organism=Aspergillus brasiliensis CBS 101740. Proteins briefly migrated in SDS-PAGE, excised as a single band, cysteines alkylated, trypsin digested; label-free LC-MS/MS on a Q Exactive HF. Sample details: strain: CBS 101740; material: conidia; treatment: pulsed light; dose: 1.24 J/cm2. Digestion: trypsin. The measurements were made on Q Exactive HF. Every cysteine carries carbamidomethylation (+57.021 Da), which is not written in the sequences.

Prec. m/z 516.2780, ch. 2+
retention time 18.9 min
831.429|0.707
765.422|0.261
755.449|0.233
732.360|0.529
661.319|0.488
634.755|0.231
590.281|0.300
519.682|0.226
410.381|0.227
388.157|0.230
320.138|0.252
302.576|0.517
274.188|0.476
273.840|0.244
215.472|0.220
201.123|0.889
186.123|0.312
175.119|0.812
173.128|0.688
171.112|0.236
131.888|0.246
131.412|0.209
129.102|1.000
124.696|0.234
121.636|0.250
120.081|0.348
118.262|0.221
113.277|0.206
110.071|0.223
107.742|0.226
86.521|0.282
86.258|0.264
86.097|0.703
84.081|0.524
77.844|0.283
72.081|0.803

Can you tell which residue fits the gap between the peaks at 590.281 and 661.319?
They sit 71.038 apart, and that matches alanine (A) (residue mass 71.037).

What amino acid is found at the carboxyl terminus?
Arginine (R)

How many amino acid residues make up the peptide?
Residue count: 10.

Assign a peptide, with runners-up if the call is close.
SIVAAATNER (99%)

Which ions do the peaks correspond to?
72.081: imm. V; 86.097: imm. L/I; 171.112: internal VA; 173.128: a2; 175.119: y1; 201.123: b2; 590.281: y5; 661.319: y6; 732.360: y7; 831.429: y8

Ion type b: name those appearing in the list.
b2.

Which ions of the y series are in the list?
y1, y5, y6, y7 and y8.

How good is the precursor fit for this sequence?
m/z calculated: 516.2776. Resulting error: +0.7 ppm.